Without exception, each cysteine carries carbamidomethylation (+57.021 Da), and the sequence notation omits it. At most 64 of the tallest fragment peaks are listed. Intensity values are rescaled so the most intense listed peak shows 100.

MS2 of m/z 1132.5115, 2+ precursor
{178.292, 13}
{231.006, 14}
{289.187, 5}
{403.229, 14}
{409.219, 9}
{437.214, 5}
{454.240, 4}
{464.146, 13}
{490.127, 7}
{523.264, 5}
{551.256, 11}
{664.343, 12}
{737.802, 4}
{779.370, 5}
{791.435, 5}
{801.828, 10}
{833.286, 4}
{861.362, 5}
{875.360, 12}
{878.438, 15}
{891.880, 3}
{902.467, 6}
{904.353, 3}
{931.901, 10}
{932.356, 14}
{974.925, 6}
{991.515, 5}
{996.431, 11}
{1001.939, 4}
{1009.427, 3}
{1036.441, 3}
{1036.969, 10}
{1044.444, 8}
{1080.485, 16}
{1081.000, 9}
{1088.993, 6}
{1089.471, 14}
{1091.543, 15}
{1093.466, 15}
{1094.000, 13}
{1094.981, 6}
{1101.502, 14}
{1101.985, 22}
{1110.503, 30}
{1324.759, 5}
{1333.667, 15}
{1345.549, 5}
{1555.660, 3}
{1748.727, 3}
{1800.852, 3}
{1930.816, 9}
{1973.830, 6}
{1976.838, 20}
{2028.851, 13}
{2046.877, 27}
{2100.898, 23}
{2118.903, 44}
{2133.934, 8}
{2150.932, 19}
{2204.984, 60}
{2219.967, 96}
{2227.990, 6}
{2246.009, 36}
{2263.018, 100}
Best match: LGEHNIDVLEGNEQFINAAK, carrying an iron(III) ion in place of three protons (+52.911 Da) at an undetermined site
Confidence: highly likely, 90%
Protein: Trypsin (P00761); Taxon: Sus scrofa; Observed mass: 2263.008 Da
Annotated peaks:
- y3 +AAK, 289.187
- y4 +N, 403.229
- y7 +QFI, 791.435
- y10 +GNE, 1091.543
- y19, 2150.932
- b4, 437.214
- b5 +N, 551.256
- b6 +I, 664.343
- b7 +D, 779.370
- b8 +V, 878.438
- b9 +L, 991.515
- b15, 1748.727
- b18 +INA, 2046.877
- y8-H2O, 902.467
- b18-H2O, 2028.851
- b19-NH3, 2100.898
- a4, 409.219
- a5, 523.264

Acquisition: Sample from Mus musculus. The sample: material: CD4+ effector T cells; extract: Strep-Tactin affinity purification of PD-1 complexes. Digestion: trypsin. Instrument | Orbitrap Fusion Lumos. Charge deconvolution was applied to those fragments whose charge was readable.